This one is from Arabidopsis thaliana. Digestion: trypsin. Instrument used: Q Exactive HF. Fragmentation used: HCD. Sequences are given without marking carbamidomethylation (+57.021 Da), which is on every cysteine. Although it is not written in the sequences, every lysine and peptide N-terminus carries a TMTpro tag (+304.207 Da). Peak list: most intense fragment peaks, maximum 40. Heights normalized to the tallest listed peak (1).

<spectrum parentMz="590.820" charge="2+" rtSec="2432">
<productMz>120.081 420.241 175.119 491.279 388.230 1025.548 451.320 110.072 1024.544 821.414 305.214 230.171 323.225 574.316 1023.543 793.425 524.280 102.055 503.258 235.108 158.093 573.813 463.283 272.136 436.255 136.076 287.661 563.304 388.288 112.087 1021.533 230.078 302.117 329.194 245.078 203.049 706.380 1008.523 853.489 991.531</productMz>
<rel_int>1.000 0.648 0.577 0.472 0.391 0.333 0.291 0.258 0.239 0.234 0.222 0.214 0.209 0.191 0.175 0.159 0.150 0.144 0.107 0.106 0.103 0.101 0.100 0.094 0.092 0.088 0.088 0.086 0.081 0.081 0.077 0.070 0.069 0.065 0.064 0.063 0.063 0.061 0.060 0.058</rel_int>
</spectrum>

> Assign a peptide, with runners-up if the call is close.
MIEDVNR
Estimated confidence: 95%

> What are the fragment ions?
Imm-E	102.055
Imm-R-17	112.087
y1-17	158.093
y1	175.119
y2-17	272.136
whole tag	305.214
y3	388.230
b1	436.255
y4	503.258

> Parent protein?
Probable inactive receptor kinase At2g26730 (At2g26730, O48788), residues 615 to 621.